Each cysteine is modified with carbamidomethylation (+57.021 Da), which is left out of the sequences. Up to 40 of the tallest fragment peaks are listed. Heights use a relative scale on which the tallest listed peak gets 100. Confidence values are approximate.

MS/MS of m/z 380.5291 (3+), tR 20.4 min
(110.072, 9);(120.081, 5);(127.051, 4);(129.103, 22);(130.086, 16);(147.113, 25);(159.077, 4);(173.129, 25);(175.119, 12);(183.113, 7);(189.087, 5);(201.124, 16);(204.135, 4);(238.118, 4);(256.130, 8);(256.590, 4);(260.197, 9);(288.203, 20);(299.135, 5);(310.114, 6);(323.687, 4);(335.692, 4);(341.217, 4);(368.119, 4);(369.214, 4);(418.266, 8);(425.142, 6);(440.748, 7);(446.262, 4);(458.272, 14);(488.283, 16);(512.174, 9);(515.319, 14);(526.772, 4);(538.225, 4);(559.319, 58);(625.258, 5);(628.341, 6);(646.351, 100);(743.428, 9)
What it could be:
#1 SGN[+0.9840]HDLPSAIK | 95%
PTMs: deamidation on N3
Elemental formula: C48H78N14O18
Calculated monoisotopic mass: 1138.5619 Da
Explained intensity: 39%
Cleavages seen: 8 of 10
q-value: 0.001
Protein: 50 kDa hatching enzyme-like (LOC116289245, A0A6P8H6G9)
Assignments: 147.113 [y1], 129.103 [y1-18], 201.124 [y4-17^2], 130.086 [y1-17], 515.319 [y5], 260.197 [y2], 512.174 [b5], 110.072 [immonium H], 743.428 [y7], 256.130 [internal PSA], 418.266 [y4], 440.748 [y8^2], 310.114 [internal GN[+0.9840]H], 425.142 [internal GN[+0.9840]HD], 625.258 [b6], 256.590 [b5^2], 526.772 [y10^2], 368.119 [internal N[+0.9840]HD], 238.118 [internal PSA-18], 127.051 [b2-18], 369.214 [internal LPSA]

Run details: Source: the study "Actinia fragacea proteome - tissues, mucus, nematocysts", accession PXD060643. Organism: Actinia fragacea. Recorded for this sample: extract: SDT buffer protein extract, trypsin digest. Protease used: trypsin. Which instrument and fragmentation? Q Exactive HF and HCD.